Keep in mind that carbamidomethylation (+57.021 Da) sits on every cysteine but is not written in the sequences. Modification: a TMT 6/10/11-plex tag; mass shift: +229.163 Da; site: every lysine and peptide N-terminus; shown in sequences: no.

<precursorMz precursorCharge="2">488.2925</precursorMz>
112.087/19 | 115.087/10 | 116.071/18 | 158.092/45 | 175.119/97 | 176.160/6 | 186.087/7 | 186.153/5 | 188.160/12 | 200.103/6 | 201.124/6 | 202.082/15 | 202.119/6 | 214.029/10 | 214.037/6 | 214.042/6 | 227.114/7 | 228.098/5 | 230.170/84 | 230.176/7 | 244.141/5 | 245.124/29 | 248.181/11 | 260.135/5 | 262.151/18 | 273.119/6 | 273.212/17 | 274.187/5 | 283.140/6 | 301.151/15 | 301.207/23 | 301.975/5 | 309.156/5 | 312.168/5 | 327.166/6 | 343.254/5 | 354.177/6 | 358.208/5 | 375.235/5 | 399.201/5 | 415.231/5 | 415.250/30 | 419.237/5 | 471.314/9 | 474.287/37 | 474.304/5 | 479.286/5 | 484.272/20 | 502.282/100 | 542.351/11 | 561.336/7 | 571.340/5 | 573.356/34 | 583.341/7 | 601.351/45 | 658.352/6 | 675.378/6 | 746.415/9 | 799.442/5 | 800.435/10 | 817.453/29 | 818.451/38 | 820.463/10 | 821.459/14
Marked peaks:
* 112.09 = R-NH3 immonium
* 158.09 = y1-NH3
* 175.12 = y1
* 201.12 = int IS
* 202.08 = int NS
* 230.17 = tag ion
* 244.14 = y2-H2O
* 245.12 = y2-NH3
* 262.15 = y2
* 273.21 = a1
* 283.14 = int NSV-H2O
* 301.15 = int NSV
* 301.21 = b1
* 358.21 = y3-NH3
* 375.24 = y3
* 415.25 = b2
* 474.29 = a3
* 474.30 = y4
* 479.29 = precursor-H2O++
* 484.27 = b3-H2O
* 502.28 = b3
* 561.34 = y5
* 573.36 = a4
* 583.34 = b4-H2O
* 601.35 = b4
* 658.35 = y6-NH3
* 675.38 = y6
Best hit: ANSVISR [99%]
Mods: only the fixed ones; Formula: C38[13C]4H75N12[15N]O13; Monoisotopic mass: 974.5712 Da; Bond coverage: 6 of 6; From protein: Ovaries absent, isoform A (Su(var)2-1, Q9VL20); Residues: 526-532; Protein's organism: Drosophila melanogaster; Measured neutral mass: 974.570 Da

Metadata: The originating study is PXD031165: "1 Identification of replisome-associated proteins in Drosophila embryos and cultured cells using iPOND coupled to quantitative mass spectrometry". The biological material was derived from Drosophila melanogaster. Experimental condition: material: whole embryos; time: 3-5 h after egg laying (post-MZT); extract: iPOND streptavidin pull-down of EdU-labelled nascent chromatin; multiplexed conditions: EdU pulse and thymidine chase replicates. Proteins were proteolysed with trypsin. Peptide fragmentation: HCD.